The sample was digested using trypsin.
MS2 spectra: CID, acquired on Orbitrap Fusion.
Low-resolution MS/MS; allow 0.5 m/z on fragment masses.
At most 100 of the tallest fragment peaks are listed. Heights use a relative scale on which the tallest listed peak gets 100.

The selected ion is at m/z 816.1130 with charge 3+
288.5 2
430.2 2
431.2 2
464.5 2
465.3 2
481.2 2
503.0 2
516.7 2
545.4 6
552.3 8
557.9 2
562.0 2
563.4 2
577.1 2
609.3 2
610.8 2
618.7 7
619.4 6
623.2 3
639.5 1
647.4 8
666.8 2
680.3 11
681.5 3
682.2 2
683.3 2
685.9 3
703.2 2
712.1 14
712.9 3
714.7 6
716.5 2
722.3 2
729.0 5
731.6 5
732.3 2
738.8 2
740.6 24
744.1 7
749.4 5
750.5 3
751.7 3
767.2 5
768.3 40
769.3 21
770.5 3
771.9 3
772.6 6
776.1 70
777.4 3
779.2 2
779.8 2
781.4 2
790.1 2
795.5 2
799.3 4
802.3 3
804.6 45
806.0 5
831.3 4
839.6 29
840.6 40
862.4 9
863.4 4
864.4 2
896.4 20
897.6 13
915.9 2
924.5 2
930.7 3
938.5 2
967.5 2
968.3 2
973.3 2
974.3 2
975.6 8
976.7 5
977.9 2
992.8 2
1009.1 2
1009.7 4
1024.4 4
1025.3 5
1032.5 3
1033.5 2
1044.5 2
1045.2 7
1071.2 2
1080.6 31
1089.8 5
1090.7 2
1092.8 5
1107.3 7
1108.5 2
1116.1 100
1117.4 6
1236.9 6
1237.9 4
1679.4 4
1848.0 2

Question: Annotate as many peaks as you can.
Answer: 768.3 y9; 839.6 y10; 896.4 y11; 967.5 y12; 1024.4 y13; 749.4 b5; 862.4 b6; 975.6 b7; 1032.5 b8; 1089.8 b9; 712.1 b12²⁺; 740.6 b13²⁺; 776.1 b14²⁺; 804.6 b15²⁺; 795.5 b15-H2O²⁺; 769.3 y9 M+1; 863.4 b6 M+1; 897.6 y11 M+1; 976.7 b7 M+1; 1033.5 b8 M+1; 1090.7 b9 M+1

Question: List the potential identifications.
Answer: (tmt)-SFVSVILGGFGEGAGAPAVAAAAPT (99%)

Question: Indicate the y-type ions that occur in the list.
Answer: y9, y10, y11, y12 and y13.

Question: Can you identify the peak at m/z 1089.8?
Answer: m/z 1089.8 is identified as b9, representing the first 9 residues (SFVSVILGG), charge 1+.

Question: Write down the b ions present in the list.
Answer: b5, b6, b7, b8, b9, b12, b13, b14 and b15.